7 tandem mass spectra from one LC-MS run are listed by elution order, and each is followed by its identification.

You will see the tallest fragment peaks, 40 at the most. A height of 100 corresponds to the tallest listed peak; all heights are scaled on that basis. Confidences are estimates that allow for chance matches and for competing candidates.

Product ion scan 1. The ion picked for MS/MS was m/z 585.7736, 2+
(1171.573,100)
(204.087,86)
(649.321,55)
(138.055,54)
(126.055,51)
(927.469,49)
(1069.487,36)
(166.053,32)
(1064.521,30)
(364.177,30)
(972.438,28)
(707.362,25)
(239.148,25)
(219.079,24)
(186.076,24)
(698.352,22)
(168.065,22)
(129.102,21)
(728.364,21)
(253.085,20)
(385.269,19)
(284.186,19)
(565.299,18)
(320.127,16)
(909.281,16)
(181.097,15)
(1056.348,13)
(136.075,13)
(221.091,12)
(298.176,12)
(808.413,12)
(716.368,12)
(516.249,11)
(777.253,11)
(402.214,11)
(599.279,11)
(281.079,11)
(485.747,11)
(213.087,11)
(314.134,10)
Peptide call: TPDEYTGKIM(+15.99) 0.99
Theoretical neutral mass: 1169.5274 Da
Error: +4.4 ppm
Taxon: Homo sapiens
Fragment assignments:
- 166.053: y1
- 565.299: y5
- 728.364: y6
- 972.438: y8
- 1069.487: y9
- 314.134: b3
- 181.097: b2-H2O
- 136.075: imm. Y

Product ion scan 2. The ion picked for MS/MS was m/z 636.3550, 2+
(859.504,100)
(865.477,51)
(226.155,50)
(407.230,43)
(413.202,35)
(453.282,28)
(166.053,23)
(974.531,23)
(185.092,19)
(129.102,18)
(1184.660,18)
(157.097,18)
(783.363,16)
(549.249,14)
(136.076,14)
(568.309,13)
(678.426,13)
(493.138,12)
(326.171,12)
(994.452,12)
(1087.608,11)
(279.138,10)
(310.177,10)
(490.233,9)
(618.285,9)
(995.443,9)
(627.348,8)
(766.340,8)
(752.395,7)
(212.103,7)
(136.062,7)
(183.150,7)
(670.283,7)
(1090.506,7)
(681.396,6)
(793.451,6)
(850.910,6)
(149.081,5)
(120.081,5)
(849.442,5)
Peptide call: SPIDPKNIPKY 0.99
Theoretical neutral mass: 1270.6921 Da
Error: +2.6 ppm
Taxon: Homo sapiens
Fragment assignments:
- 310.177: y2
- 407.230: y3
- 859.504: y7
- 974.531: y8
- 1087.608: y9
- 1184.660: y10
- 185.092: b2
- 413.202: b4
- 752.395: b7
- 865.477: b8
- 157.097: a2
- 627.348: parent-H2O^2
- 226.155: PK internal
- 326.171: PID internal
- 453.282: PKNI internal
- 678.426: PKNIPK internal
- 136.076: imm. Y

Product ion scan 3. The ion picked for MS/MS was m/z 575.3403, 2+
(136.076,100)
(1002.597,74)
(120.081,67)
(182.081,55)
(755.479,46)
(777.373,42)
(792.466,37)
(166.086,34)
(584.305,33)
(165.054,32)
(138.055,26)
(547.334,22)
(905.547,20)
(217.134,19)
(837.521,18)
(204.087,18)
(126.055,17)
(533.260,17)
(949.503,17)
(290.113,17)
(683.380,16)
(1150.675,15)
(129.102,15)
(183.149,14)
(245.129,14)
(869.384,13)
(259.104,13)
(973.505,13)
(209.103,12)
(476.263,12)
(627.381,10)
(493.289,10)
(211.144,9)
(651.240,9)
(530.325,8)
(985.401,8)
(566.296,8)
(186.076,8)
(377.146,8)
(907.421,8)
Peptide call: FPLAEKVKAF 0.90
Theoretical neutral mass: 1148.6594 Da
Error: +5.8 ppm
Taxon: Homo sapiens
Fragment assignments:
- 166.086: y1
- 792.466: y7
- 905.547: y8
- 1002.597: y9
- 245.129: b2
- 493.289: y9-NH3^2
- 217.134: a2
- 120.081: imm. F

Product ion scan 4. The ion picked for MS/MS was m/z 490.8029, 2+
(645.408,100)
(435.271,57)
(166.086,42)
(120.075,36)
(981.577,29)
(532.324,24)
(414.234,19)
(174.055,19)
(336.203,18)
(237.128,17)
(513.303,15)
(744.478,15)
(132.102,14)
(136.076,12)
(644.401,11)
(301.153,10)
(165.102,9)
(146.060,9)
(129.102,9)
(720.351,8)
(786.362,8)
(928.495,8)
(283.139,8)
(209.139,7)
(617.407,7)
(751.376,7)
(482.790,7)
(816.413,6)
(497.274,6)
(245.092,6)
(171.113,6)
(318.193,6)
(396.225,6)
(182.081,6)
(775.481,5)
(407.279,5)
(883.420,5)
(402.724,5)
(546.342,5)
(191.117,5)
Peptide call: HVVVPIVAF 0.99
Theoretical neutral mass: 979.5855 Da
Error: +5.9 ppm
Taxon: Homo sapiens
Fragment assignments:
- 166.086: y1
- 336.203: b3
- 435.271: b4
- 532.324: b5
- 645.408: b6
- 744.478: b7
- 318.193: b3-H2O
- 209.139: a2
- 407.279: a4
- 171.113: VA internal

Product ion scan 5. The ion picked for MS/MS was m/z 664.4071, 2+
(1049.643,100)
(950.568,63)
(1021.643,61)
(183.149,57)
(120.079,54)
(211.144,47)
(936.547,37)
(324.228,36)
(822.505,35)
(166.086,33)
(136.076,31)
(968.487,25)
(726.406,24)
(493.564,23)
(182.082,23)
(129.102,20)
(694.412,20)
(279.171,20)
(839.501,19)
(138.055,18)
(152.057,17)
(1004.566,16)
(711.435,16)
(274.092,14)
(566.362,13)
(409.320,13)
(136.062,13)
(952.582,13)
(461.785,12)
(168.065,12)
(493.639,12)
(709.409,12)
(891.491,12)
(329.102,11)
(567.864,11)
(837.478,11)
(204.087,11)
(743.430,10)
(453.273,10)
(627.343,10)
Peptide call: LPLLEQKQVIF 0.98
Theoretical neutral mass: 1326.7911 Da
Error: +6.4 ppm
Taxon: Homo sapiens
Fragment assignments:
- 166.086: y1
- 279.171: y2
- 891.491: y7
- 1004.566: y8
- 211.144: b2
- 324.228: b3
- 566.362: b5
- 694.412: b6
- 822.505: b7
- 950.568: b8
- 1049.643: b9
- 183.149: a2
- 1021.643: a9
- 453.273: PLLE internal
- 120.079: imm. F

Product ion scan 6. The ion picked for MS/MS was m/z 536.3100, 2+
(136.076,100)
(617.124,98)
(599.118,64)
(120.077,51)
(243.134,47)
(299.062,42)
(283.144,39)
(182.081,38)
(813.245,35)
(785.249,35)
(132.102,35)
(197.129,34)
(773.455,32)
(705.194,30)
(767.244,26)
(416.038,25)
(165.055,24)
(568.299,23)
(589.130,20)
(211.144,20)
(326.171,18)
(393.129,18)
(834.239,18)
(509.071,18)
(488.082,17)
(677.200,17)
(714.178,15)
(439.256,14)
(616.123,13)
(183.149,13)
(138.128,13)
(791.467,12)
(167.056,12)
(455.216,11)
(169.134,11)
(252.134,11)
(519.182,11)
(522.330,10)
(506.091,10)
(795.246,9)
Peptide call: LPLPTPATVY 0.90
Theoretical neutral mass: 1070.6012 Da
Error: +4.0 ppm
Taxon: Homo sapiens
Fragment assignments:
- 182.081: y1
- 211.144: b2
- 522.330: b5
- 791.467: b8
- 773.455: b8-H2O
- 183.149: a2
- 136.076: imm. Y

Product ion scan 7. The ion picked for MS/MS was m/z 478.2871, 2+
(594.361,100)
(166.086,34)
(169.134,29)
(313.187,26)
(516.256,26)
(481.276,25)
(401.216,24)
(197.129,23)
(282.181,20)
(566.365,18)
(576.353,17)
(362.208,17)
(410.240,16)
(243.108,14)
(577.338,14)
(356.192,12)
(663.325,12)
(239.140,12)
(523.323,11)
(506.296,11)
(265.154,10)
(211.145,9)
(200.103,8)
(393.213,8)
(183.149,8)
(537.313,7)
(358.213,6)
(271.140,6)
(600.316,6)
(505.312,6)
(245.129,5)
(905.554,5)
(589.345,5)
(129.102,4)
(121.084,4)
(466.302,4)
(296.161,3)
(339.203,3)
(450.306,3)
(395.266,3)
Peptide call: QALPLAPVF 0.99
Theoretical neutral mass: 954.5539 Da
Error: +6.1 ppm
Taxon: Homo sapiens
Fragment assignments:
- 166.086: y1
- 265.154: y2
- 362.208: y3
- 200.103: b2
- 313.187: b3
- 410.240: b4
- 523.323: b5
- 594.361: b6
- 296.161: b3-NH3
- 393.213: b4-NH3
- 505.312: b5-H2O
- 506.296: b5-NH3
- 576.353: b6-H2O
- 577.338: b6-NH3
- 566.365: a6
- 169.134: PV-CO internal
- 183.149: LP-CO internal
- 197.129: PV internal
- 211.145: LP internal
- 282.181: ALP internal
- 395.266: ALPL internal

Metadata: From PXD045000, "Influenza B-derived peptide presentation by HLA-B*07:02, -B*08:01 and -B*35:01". Sampled organism(s): Homo sapiens. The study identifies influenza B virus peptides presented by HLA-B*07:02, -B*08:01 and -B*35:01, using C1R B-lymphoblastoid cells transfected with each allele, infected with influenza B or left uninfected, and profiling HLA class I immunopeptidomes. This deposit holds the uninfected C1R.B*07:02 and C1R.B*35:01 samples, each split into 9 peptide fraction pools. Cryomilled cell lysis, HLA-I immunoaffinity purification with W6/32, acid elution, RP-HPLC fractionation pooled into 9 pools, iRT peptides spiked; DDA LC-MS/MS on Q Exactive Plus. No enzymatic digestion preceded the measurement of these peptides.